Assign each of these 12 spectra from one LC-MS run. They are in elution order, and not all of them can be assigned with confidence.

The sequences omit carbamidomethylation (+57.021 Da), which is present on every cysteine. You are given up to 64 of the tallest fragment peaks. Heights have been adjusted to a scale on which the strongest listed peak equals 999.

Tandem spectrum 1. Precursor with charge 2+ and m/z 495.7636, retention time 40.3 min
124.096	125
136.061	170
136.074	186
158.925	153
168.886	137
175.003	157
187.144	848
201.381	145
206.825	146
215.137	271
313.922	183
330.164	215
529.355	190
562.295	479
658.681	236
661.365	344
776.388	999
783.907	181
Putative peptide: ITDPSSSRK [0.85] / something else [0.15]
Modifications: none; Precursor error: -1.5 ppm; Explained intensity: 52%; Protein's organism: Homo sapiens
Marked peaks: 187.14 [a2]; 215.14 [b2]; 330.16 [b3]; 661.37 [y6]; 776.39 [y7]

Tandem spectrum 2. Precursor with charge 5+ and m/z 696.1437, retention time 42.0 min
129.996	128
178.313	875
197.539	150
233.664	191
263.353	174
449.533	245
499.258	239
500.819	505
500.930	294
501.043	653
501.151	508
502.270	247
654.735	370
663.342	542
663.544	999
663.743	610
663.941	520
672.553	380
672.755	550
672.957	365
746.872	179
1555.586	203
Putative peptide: no peptide assigned

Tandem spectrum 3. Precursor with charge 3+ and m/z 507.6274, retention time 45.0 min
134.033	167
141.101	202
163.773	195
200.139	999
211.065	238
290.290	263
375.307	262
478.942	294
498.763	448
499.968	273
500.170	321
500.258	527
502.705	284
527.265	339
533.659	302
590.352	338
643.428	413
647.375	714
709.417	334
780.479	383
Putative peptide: NINGITQHKQIVR [0.90]
Modifications: none; Precursor error: +1.4 ppm; Explained intensity: 39%; Protein's organism: Homo sapiens
Marked peaks: 200.14 [a2]; 590.35 [y10^2]; 643.43 [y5]; 647.38 [y11^2]; 780.48 [y6]

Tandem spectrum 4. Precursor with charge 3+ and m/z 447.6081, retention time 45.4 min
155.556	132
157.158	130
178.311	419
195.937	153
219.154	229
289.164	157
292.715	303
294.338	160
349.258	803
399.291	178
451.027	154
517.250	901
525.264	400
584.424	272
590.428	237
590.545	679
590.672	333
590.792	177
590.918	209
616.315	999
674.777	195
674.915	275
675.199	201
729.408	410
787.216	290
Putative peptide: RLKTLLVNNNR [0.90]
Modifications: none; Precursor error: -1.7 ppm; Explained intensity: 29%; Protein's organism: Homo sapiens
Marked peaks: 289.16 [y2]; 517.25 [y4]; 616.32 [y5]; 729.41 [y6]

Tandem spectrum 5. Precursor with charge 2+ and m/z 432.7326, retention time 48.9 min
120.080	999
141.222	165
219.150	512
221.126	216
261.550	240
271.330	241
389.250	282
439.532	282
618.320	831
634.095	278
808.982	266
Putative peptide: FVNDTLR [0.60] / something else [0.40]
Marked peaks: 120.08 [imm. F]; 219.15 [a2]; 389.25 [y3]; 618.32 [y5]

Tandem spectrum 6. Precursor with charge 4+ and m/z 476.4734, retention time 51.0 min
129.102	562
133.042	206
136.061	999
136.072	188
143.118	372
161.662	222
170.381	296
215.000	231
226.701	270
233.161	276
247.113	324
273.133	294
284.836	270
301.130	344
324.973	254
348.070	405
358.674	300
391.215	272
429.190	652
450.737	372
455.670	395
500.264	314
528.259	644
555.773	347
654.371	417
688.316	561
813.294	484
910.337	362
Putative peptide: HYGAVSCEGCKGFFKR [0.90]
Modifications: only the fixed ones; Precursor error: -1.1 ppm; Explained intensity: 36%; Protein's organism: Homo sapiens
Marked peaks: 133.04 [imm. C(cam)]; 273.13 [a2]; 301.13 [b2]; 429.19 [b4]; 500.26 [y8^2]; 528.26 [b5]; 555.77 [y9-H2O^2]; 654.37 [y5]; 688.32 [y11^2]

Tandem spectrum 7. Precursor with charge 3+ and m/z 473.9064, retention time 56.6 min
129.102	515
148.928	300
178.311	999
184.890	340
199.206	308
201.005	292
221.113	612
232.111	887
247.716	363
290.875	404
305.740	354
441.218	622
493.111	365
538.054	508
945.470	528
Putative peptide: CVSKYLDIHER [0.60] / something else [0.40]
Marked peaks: 221.11 [y3^2]; 232.11 [a2]; 441.22 [y3]; 945.47 [y7]

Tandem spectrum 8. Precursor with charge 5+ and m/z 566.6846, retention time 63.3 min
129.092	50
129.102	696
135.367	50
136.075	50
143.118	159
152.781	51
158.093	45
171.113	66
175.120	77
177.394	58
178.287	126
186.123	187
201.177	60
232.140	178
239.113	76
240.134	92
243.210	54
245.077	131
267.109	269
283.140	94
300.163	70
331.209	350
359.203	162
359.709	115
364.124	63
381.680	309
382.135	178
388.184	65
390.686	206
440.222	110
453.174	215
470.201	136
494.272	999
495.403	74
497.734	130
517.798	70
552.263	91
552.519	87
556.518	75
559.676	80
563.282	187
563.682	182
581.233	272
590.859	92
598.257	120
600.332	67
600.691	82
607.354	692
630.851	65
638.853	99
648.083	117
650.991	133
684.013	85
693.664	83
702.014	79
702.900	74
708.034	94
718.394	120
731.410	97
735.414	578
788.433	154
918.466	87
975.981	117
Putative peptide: no peptide assigned

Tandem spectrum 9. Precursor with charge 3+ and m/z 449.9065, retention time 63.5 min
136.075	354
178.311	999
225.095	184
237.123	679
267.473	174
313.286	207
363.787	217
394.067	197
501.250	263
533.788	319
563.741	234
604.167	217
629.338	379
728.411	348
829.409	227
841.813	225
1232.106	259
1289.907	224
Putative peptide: TYQNLVKYYR [0.90]
Modifications: none; Precursor error: -0.5 ppm; Explained intensity: 41%; Protein's organism: Homo sapiens
Marked peaks: 136.08 [imm. Y]; 237.12 [a2]; 501.25 [y3]; 533.79 [y8-NH3^2]; 629.34 [y4]; 728.41 [y5]

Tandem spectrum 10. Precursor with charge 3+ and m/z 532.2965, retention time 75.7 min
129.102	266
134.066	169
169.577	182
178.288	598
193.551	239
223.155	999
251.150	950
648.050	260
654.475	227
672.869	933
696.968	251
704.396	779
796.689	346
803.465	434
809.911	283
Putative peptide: HLPGVCKVSTDLLR [0.60] / something else [0.40]
Marked peaks: 223.16 [a2]; 251.15 [b2]; 672.87 [y12^2]; 704.40 [y6]; 803.47 [y7]

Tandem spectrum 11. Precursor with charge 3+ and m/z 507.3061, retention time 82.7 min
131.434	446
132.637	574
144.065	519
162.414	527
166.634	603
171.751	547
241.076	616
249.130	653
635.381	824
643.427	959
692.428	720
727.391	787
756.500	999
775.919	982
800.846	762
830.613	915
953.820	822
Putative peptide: HLANVTQLVKQLR [0.90]
Modifications: none; Precursor error: -2.0 ppm; Explained intensity: 23%; Protein's organism: Homo sapiens
Marked peaks: 635.38 [y11^2]; 643.43 [y5]; 756.50 [y6]

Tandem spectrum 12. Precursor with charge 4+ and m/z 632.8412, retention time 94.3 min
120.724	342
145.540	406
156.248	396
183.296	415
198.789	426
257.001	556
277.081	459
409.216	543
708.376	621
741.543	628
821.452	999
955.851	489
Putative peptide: HPLLHIQKTPADCPVIAIDSFR [0.60] / something else [0.40]
Marked peaks: 409.22 [y3]; 708.38 [y6]; 821.45 [y7]

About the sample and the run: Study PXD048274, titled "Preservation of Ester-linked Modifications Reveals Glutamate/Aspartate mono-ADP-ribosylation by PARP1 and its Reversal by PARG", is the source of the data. This one is from Homo sapiens. Recorded for this sample: strain: U2OS; material: cells; genotype: HPF1 knockout; treatment: hydrogen peroxide; dose: 2 mM; time: 10 min; extract: whole cell lysate, mono-ADP-ribose peptide enrichment. The digesting enzyme was trypsin. Which instrument and fragmentation? Orbitrap Fusion Lumos and HCD.